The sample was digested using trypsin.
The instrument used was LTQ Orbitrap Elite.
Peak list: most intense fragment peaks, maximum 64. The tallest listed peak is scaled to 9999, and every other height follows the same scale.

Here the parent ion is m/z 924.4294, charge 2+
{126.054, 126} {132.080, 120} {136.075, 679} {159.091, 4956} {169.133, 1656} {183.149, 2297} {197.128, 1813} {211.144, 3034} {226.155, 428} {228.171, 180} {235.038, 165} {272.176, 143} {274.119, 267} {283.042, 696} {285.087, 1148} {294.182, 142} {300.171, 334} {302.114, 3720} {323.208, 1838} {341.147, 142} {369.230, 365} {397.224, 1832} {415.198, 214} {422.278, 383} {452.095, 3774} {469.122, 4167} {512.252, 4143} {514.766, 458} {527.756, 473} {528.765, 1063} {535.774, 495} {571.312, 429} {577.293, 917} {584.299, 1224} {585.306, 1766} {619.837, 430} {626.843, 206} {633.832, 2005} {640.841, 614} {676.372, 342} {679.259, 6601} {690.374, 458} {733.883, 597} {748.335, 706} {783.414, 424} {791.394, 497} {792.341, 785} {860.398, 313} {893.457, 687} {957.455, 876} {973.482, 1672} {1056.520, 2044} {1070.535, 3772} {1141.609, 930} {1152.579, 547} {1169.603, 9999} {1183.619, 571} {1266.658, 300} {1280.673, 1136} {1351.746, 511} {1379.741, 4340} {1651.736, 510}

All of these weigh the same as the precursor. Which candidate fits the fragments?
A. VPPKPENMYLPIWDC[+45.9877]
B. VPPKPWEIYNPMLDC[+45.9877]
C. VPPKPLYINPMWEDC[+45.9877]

Selected: A, VPPKPENMYLPIWDC[+45.9877]. Matched b and y ions: 18 for A, 6 for B and 6 for C.

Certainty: 99%
Peak assignments: 136.075 (immonium Y), 159.091 (immonium W), 169.133 (a2), 183.149 (int LP-CO), 197.128 (b2), 211.144 (int LP), 226.155 (int PK), 272.176 (int IW-CO), 274.119 (int WD-CO), 283.042 (y2), 294.182 (b3), 300.171 (int IW), 302.114 (int WD), 323.208 (int PPK), 341.147 (int PEN), 397.224 (int PIW), 415.198 (int IWD), 422.278 (b4), 469.122 (y3), 512.252 (int PIWD), 528.765 (b9^2+), 585.306 (b10^2+), 633.832 (b11^2+), 679.259 (y5), 690.374 (b12^2+), 748.335 (int PENMYL), 783.414 (b13^2+), 792.341 (y6), 893.457 (b8), 1056.520 (b9), 1141.609 (a10), 1152.579 (b10-NH3), 1169.603 (b10), 1266.658 (b11), 1351.746 (a12), 1379.741 (b12), 1651.736 (y13)